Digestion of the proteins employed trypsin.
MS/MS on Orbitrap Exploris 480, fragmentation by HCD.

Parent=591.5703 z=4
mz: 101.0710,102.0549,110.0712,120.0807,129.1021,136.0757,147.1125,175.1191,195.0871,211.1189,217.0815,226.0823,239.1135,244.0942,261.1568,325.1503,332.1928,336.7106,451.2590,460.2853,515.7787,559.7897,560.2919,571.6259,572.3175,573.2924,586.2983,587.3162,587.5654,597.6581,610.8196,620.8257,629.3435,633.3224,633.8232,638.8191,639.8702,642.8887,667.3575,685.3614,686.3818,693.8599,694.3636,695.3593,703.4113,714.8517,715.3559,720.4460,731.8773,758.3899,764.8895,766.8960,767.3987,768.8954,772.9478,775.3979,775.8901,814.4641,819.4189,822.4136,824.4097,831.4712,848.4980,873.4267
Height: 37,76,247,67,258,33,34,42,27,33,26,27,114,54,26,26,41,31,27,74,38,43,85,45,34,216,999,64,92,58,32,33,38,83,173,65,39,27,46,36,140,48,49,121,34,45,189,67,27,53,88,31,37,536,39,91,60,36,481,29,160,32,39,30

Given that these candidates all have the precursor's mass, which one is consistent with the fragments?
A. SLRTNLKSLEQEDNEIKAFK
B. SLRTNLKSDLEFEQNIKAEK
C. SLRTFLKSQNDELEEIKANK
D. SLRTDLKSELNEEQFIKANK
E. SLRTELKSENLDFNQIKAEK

Answer: D (SLRTDLKSELNEEQFIKANK).

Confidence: 99%
Assigned peaks: y1-H2O 129.1021 | b5 573.2924 | b6 686.3818 | p-NH3++++ iso1 587.5654 | y13++ 775.3979 | imm(E) 102.0549 | y4 460.2853 | imm(F) 120.0807 | y6 720.4460 | p-NH3++++ 587.3162 | y15+++ 597.6581 | b13++ 758.3899 | b12++ iso1 694.3636 | b12++ 693.8599 | y11++ 667.3575 | y3 332.1928 | y7 848.4980 | b9++ 515.7787 | b11++ 629.3435 | imm(Q) 101.0710 | b7 814.4641 | b12-NH3++ 685.3614 | y6-NH3 703.4113 | y1 147.1125 | b10++ 572.3175 | b11-NH3++ 620.8257 | y7-NH3 831.4712 | y10++ 610.8196 | b14++ 822.4136 | y12++ 731.8773 | b8++ 451.2590 | y2 261.1568